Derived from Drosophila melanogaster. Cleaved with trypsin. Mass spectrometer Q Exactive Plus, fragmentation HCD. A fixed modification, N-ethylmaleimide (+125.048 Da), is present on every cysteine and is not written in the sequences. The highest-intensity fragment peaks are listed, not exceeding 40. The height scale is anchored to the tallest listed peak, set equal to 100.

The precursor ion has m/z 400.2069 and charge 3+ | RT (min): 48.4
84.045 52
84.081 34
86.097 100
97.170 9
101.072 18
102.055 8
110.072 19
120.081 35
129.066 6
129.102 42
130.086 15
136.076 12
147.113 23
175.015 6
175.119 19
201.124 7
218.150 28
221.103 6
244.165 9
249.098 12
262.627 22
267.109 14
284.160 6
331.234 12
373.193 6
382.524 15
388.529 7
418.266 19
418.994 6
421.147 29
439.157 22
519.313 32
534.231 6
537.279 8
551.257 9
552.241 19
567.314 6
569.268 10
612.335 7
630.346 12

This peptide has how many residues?
The peptide is 11 residues long.

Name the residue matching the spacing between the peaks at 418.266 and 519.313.
It works out to 101.047, which fits threonine (T) (residue mass 101.048).

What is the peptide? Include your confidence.
EHGDLQTSLAK
Estimated confidence: near certain
Also possible: nothing close

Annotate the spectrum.
147.113 y1; 218.150 y2; 331.234 y3; 418.266 y4; 519.313 y5; 267.109 b2; 439.157 b4; 552.241 b5; 129.102 y1-H2O; 130.086 y1-NH3; 201.124 y2-NH3; 630.346 y6-NH3; 249.098 b2-H2O; 421.147 b4-H2O; 534.231 b5-H2O; 102.055 a1; 84.045 imm. E-H2O; 84.081 imm. K-NH3; 86.097 imm. L/I; 101.072 imm. Q; 110.072 imm. H

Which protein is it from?
Transport and Golgi organization protein 1 (Tango1, Q9VMA7), residues 1037 to 1047.

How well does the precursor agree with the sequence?
theoretical_mz=400.2069; error=-0.1 ppm.

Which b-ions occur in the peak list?
b2, b4 and b5.

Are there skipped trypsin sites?
Zero.